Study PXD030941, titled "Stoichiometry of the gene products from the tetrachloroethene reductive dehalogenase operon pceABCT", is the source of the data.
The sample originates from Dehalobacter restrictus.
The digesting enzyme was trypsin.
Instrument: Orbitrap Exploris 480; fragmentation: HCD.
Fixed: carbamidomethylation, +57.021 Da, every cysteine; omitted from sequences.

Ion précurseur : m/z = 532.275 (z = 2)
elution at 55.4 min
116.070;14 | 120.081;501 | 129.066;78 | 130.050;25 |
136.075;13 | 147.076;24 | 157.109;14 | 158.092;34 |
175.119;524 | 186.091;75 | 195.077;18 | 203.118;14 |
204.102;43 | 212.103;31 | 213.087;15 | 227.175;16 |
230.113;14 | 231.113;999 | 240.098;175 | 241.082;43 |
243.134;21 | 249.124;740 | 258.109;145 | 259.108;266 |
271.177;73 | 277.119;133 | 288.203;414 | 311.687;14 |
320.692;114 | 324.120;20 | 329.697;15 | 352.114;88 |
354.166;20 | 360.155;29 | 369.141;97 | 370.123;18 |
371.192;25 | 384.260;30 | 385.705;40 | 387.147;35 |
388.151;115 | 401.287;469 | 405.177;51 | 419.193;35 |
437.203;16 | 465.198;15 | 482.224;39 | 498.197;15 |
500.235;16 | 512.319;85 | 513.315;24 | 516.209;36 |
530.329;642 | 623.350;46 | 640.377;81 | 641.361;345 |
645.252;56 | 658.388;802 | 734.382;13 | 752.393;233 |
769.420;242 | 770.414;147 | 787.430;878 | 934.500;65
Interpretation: EFEQELLR
ID confidence: 99%
PTMs: none
Elemental formula: C47H74N12O16
Calculated mass: 1062.5346 Da
Share of listed intensity explained: 76%
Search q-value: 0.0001
Protein: ATP synthase subunit alpha (atpA, A0A857DK31)
Residues: 455-462
Taxon: Dehalobacter restrictus
Measured neutral mass: 1062.535 Da
Order taken from the database: none
Explained peaks:
120.081  F immonium
157.109  y1-H2O
158.092  y1-NH3
175.119  y1
227.175  LL internal
230.113  EQ-CO internal
240.098  EQ-H2O internal
243.134  EL internal
249.124  a2
258.109  EQ internal
259.108  b2-H2O
271.177  y2-NH3
277.119  b2
288.203  y2
320.692  y5-H2O 2+
329.697  y5 2+
371.192  QEL internal
384.260  y3-NH3
385.705  y6-NH3 2+
388.151  b3-H2O
401.287  y3
405.177  FEQ internal
500.235  EQEL internal
512.319  y4-H2O
516.209  b4-H2O
530.329  y4
640.377  y5-H2O
641.361  y5-NH3
645.252  b5-H2O
658.388  y5
769.420  y6-H2O
787.430  y6
934.500  y7